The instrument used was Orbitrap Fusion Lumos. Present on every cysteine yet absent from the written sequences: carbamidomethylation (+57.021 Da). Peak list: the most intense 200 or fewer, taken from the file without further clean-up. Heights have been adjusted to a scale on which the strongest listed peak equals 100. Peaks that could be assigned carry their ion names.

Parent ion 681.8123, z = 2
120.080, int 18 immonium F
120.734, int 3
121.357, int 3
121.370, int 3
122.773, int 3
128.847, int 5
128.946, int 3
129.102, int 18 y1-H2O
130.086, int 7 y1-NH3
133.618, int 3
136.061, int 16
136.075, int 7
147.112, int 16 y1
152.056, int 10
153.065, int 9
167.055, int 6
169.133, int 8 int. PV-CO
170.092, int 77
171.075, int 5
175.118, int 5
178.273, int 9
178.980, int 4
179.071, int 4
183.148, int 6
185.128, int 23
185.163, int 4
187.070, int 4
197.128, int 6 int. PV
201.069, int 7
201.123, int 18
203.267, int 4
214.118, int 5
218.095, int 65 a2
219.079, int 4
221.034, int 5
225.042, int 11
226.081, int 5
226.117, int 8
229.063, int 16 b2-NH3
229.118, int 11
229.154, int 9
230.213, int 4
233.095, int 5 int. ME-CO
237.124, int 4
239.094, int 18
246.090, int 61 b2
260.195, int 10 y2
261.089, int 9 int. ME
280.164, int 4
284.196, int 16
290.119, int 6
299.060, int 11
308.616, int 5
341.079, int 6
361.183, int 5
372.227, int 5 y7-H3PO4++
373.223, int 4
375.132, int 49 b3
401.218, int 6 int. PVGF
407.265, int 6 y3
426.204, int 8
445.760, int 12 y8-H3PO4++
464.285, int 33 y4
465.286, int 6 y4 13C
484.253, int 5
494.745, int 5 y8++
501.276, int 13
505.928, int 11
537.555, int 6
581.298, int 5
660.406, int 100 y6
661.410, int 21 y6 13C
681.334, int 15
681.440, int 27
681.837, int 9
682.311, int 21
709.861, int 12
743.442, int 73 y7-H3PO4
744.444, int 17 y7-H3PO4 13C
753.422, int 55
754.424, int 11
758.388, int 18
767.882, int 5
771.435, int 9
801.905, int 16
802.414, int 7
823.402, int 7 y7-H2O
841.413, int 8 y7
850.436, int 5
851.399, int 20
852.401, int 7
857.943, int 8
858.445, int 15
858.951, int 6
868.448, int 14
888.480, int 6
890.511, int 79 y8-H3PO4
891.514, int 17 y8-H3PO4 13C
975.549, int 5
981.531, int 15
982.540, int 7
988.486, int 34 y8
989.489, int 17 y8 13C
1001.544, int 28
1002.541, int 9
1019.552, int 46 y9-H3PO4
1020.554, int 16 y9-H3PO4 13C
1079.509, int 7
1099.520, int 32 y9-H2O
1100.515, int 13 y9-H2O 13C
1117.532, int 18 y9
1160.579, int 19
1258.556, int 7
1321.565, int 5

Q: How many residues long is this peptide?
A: Number of residues: 11.

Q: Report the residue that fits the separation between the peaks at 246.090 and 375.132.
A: With a residue mass of 129.043, glutamate (E) matches the gap of 129.042.

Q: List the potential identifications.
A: NMEFT(ph)PVGFIK
Probability: 0.99

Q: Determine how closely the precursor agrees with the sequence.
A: Computed m/z 681.8118, giving +0.7 ppm error.